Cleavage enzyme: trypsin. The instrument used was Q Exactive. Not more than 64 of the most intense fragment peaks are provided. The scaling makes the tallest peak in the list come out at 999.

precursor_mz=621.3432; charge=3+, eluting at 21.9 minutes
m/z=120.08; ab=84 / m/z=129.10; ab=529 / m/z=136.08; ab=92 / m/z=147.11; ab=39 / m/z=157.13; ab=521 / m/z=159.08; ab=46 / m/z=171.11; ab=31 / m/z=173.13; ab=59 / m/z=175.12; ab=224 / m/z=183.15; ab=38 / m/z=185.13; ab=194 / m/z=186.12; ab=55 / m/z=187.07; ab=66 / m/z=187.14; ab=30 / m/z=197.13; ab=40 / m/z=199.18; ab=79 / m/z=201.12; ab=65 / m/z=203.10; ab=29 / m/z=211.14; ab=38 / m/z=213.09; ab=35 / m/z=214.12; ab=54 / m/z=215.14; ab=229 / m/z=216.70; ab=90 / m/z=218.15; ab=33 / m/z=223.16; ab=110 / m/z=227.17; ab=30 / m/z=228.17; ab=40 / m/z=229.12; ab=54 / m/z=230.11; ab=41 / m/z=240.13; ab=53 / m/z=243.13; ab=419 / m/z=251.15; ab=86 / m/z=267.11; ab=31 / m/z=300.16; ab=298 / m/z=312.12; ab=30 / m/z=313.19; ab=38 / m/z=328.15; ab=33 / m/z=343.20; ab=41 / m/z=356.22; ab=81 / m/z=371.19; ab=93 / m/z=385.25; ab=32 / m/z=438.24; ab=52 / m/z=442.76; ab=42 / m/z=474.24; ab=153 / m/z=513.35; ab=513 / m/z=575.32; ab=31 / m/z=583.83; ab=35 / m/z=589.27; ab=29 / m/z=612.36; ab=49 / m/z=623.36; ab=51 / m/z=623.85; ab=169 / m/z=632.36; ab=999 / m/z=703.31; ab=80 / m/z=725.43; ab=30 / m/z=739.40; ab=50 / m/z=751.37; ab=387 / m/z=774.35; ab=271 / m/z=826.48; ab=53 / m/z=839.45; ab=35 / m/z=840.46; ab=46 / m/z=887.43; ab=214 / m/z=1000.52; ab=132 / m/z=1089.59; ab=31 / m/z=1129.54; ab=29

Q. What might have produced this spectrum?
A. AIDAIDPPSRPTDKPLR
Certainty: 0.99
Also possible: n/a

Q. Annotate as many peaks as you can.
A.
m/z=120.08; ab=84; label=none / m/z=129.10; ab=529; label=none / m/z=136.08; ab=92; label=none / m/z=147.11; ab=39; label=none / m/z=157.13; ab=521; label=a2 / m/z=159.08; ab=46; label=DA-28 internal / m/z=171.11; ab=31; label=none / m/z=173.13; ab=59; label=none / m/z=175.12; ab=224; label=y1 / m/z=183.15; ab=38; label=PL-28 internal / m/z=185.13; ab=194; label=b2 / m/z=186.12; ab=55; label=none / m/z=187.07; ab=66; label=DA internal / m/z=187.14; ab=30; label=none / m/z=197.13; ab=40; label=none / m/z=199.18; ab=79; label=none / m/z=201.12; ab=65; label=ID-28 internal / m/z=203.10; ab=29; label=none / m/z=211.14; ab=38; label=PL internal / m/z=213.09; ab=35; label=DP internal / m/z=214.12; ab=54; label=none / m/z=215.14; ab=229; label=none / m/z=216.70; ab=90; label=none / m/z=218.15; ab=33; label=none / m/z=223.16; ab=110; label=none / m/z=227.17; ab=30; label=none / m/z=228.17; ab=40; label=none / m/z=229.12; ab=54; label=ID internal / m/z=230.11; ab=41; label=none / m/z=240.13; ab=53; label=none / m/z=243.13; ab=419; label=none / m/z=251.15; ab=86; label=none / m/z=267.11; ab=31; label=none / m/z=300.16; ab=298; label=b3 / m/z=312.12; ab=30; label=none / m/z=313.19; ab=38; label=none / m/z=328.15; ab=33; label=none / m/z=343.20; ab=41; label=a4 / m/z=356.22; ab=81; label=none / m/z=371.19; ab=93; label=b4 / m/z=385.25; ab=32; label=y3 / m/z=438.24; ab=52; label=PPSR internal / m/z=442.76; ab=42; label=none / m/z=474.24; ab=153; label=none / m/z=513.35; ab=513; label=y4 / m/z=575.32; ab=31; label=y10-17^2+ / m/z=583.83; ab=35; label=y10^2+ / m/z=589.27; ab=29; label=none / m/z=612.36; ab=49; label=none / m/z=623.36; ab=51; label=y11-18^2+ / m/z=623.85; ab=169; label=y11-17^2+ / m/z=632.36; ab=999; label=y11^2+ / m/z=703.31; ab=80; label=none / m/z=725.43; ab=30; label=none / m/z=739.40; ab=50; label=none / m/z=751.37; ab=387; label=none / m/z=774.35; ab=271; label=none / m/z=826.48; ab=53; label=y7 / m/z=839.45; ab=35; label=y15^2+ / m/z=840.46; ab=46; label=none / m/z=887.43; ab=214; label=none / m/z=1000.52; ab=132; label=none / m/z=1089.59; ab=31; label=none / m/z=1129.54; ab=29; label=none